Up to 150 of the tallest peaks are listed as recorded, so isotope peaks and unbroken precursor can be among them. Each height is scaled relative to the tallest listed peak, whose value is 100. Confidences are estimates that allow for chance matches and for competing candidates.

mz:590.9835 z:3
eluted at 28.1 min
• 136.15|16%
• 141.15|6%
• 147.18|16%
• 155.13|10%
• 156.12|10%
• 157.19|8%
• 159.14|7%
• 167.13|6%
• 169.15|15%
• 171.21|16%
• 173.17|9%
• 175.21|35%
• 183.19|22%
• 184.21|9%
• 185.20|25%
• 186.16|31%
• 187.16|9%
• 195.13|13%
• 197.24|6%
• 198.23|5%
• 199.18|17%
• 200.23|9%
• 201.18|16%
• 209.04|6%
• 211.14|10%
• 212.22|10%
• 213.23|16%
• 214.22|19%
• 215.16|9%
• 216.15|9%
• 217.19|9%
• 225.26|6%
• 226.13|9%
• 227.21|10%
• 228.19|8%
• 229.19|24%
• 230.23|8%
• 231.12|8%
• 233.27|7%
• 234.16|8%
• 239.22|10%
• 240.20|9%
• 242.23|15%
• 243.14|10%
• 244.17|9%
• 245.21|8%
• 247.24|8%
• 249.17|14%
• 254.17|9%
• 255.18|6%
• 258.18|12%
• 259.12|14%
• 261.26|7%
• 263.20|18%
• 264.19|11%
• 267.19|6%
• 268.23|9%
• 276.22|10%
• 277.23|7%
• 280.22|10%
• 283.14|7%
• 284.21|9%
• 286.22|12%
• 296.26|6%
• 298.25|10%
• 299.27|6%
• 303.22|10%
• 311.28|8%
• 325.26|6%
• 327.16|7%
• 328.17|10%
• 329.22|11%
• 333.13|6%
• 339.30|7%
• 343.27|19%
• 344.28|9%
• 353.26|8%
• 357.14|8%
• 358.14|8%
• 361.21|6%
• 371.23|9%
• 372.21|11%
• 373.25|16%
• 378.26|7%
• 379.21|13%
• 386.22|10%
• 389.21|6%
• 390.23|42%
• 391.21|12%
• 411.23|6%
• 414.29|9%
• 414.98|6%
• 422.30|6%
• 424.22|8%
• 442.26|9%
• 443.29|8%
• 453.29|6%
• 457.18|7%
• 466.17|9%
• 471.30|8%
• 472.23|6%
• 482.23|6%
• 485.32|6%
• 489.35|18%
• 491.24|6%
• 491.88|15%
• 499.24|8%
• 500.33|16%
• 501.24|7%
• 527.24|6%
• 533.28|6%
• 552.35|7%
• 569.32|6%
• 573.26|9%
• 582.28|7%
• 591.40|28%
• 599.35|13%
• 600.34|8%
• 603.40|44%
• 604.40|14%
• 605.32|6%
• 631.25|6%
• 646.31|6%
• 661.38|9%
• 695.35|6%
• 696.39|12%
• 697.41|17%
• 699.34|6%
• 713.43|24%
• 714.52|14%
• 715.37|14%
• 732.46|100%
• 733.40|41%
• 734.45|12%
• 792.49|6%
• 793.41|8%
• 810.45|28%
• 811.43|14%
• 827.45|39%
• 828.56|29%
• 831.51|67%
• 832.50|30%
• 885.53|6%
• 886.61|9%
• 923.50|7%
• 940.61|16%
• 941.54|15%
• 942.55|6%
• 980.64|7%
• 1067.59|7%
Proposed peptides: {"KLEEVNNLVENVSQR": "confident"}
Mods: none
Formula: C74H127N23O27
Mass error: +0.8 ppm
Explained intensity: 38%
Cleavages seen: 13 of 14
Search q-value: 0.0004
Source protein: Laminin subunit beta-2 (LOC726736, A0A7M7H5U2)
Location: 1286-1300
Protein's organism: Apis mellifera
Measured neutral mass: 1769.929 Da
Stretches of unproven order: K1-L2
Peak identities: {"175.21": "y1", "186.16": "b3++", "214.22": "a2", "225.26": "b2-NH3", "242.23": "b2", "286.22": "y2-NH3", "303.22": "y2", "343.27": "a3", "353.26": "b3-H2O", "371.23": "b3", "373.25": "y3-NH3", "390.23": "y3", "391.21": "y3 iso1", "414.29": "b7++", "489.35": "y4", "500.33": "b4", "501.24": "b4 iso1", "599.35": "b5", "603.40": "y5", "604.40": "y5 iso1", "696.39": "b6-NH3", "713.43": "b6", "714.52": "b6 iso1", "715.37": "y6-NH3", "732.46": "y6", "733.40": "y6 iso1", "827.45": "b7", "831.51": "y7", "832.50": "y7 iso1", "940.61": "b8"}

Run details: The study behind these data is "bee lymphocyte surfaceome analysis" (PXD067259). The sample is from Apis mellifera. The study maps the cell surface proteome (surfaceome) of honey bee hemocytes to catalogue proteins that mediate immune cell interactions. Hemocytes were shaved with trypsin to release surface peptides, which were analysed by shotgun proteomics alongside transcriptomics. The peptides come from proteins digested with trypsin. Run on Orbitrap Exploris 240, fragmented with HCD. Fragments were measured at unit resolution, so match them within 0.5 m/z.